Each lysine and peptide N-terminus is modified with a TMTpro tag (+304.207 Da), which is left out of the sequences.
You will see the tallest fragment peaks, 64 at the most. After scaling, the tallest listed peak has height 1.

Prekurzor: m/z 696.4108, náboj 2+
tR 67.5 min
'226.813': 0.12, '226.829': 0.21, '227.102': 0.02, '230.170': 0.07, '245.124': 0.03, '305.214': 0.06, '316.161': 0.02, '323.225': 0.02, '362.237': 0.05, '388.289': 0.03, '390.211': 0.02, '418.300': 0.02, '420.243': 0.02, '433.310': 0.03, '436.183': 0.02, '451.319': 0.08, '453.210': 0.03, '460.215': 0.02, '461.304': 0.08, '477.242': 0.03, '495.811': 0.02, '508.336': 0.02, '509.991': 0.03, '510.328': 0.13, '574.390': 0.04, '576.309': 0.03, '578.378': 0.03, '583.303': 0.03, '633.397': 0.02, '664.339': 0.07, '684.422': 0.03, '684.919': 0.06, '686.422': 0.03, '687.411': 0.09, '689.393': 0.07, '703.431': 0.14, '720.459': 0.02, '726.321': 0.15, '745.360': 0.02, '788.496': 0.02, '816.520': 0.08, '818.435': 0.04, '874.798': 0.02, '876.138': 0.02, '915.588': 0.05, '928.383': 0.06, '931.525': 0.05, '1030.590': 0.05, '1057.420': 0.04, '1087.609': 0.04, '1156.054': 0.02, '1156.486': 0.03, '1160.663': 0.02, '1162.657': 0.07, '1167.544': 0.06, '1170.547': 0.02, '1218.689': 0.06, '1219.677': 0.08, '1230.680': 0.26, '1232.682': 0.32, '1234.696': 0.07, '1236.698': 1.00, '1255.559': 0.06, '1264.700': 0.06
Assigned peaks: 245.124 is y2-NH3, 305.214 is intact tag, 316.161 is y3-NH3, 362.237 is b1, 390.211 is y4, 433.310 is a2, 460.215 is y5-NH3, 461.304 is b2, 477.242 is y5, 574.390 is b3, 576.309 is y6, 687.411 is prec-H2O++, 689.393 is y7, 703.431 is b4, 816.520 is b5, 818.435 is y8, 915.588 is b6, 931.525 is y9, 1030.590 is y10
Possible sequences:
1) GVIEIVSGASR (confidence 99%)
Elemental formula: C54[13C]7H107N15[15N]2O19; Calculated monoisotopic mass: 1390.8105 Da; Explained intensity: 22%; Backbone bonds with an ion: 7 of 10; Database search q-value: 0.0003; Neutral mass: 1390.807 Da

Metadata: Protease used: trypsin. Acquired on Orbitrap Fusion Lumos.